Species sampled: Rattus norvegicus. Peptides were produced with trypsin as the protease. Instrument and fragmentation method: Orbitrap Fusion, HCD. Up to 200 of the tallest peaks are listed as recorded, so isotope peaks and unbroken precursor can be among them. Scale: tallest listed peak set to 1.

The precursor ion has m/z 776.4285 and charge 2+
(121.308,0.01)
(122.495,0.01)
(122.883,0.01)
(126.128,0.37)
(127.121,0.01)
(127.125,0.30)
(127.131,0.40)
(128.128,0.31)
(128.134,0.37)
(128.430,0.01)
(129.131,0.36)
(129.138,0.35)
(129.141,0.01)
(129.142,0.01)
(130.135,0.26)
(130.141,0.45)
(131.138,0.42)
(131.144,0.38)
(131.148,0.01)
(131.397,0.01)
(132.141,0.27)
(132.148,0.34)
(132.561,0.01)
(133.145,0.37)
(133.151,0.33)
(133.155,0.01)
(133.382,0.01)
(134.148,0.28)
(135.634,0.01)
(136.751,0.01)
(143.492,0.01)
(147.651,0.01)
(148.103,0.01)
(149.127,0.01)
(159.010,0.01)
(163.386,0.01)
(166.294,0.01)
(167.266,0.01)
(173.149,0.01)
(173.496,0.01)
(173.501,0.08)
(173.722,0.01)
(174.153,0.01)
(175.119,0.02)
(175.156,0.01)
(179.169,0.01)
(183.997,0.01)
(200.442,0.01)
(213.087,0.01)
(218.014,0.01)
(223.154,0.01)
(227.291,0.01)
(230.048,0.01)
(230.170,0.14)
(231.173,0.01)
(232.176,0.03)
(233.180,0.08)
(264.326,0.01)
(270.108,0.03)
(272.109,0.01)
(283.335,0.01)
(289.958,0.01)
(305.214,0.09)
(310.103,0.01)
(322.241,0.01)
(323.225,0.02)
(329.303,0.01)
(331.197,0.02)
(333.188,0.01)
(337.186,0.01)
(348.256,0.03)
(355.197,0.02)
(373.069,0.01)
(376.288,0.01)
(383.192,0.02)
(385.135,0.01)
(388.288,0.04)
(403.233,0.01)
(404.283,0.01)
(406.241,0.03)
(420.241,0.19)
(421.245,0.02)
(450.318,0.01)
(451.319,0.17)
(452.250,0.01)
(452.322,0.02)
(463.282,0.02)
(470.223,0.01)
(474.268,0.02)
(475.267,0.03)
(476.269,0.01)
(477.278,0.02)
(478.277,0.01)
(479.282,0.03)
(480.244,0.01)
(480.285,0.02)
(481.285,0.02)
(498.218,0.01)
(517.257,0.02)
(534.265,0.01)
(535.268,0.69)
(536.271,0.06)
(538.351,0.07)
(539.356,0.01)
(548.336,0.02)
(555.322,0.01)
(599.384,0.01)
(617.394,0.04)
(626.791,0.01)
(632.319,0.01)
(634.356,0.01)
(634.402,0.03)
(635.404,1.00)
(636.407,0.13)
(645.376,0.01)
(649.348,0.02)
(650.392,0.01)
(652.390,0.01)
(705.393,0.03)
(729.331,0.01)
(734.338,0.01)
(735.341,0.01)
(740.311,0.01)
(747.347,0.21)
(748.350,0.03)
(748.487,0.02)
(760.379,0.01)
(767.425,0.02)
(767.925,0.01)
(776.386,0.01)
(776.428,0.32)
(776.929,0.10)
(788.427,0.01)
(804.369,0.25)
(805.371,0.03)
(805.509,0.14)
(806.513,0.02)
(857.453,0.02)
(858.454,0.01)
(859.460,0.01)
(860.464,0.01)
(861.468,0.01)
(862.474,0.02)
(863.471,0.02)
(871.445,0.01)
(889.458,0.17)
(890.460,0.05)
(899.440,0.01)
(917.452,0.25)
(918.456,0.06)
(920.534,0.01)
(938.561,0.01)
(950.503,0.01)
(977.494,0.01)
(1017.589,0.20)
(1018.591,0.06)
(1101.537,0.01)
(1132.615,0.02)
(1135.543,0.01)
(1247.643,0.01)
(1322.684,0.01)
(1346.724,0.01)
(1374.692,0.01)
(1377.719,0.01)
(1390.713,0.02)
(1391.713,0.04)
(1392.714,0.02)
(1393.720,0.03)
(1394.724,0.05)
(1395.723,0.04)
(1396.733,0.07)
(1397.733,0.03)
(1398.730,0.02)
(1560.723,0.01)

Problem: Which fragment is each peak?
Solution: 451.319 y1 | 538.351 y2 | 635.404 y3 | 748.487 y4 | 805.509 y5 | 920.534 y6 | 1017.589 y7 | 1132.615 y8 | 420.241 b1 | 535.268 b2 | 632.319 b3 | 747.347 b4 | 804.369 b5 | 917.452 b6 | 1101.537 b8 | 617.394 y3-H2O | 517.257 b2-H2O | 729.331 b4-H2O | 899.440 b6-H2O | 889.458 a6 | 767.425 precursor-H2O++ | 776.428 precursor++ | 213.087 int DP | 270.108 int PDG | 355.197 int GIPS | 383.192 int PDGI | 385.135 int DPDG | 480.244 int PDGIP | 305.214 tag ion | 126.128 tag reporter | 127.121 tag reporter | 127.125 tag reporter | 127.131 tag reporter | 128.128 tag reporter | 128.134 tag reporter | 129.131 tag reporter | 129.138 tag reporter | 129.141 tag reporter | 129.142 tag reporter | 130.135 tag reporter | 130.141 tag reporter | 131.138 tag reporter | 131.144 tag reporter | 131.148 tag reporter | 132.141 tag reporter | 132.148 tag reporter | 133.145 tag reporter | 133.151 tag reporter | 133.155 tag reporter | 134.148 tag reporter | 421.245 b1 isotope | 452.322 y1 isotope | 536.271 b2 isotope | 539.356 y2 isotope | 636.407 y3 isotope | 748.350 b4 isotope | 767.925 precursor-H2O++ isotope | 776.929 precursor++ isotope | 805.371 b5 isotope | 806.513 y5 isotope | 890.460 a6 isotope | 918.456 b6 isotope | 1018.591 y7 isotope

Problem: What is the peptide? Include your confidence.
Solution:
#1 [TMTpro]-DDPDGIPSK[TMTpro], probability 99%

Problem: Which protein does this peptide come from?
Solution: Retinoic acid induced 17 (Predicted) (Zmiz1, A6KMH0), residues 842 to 850.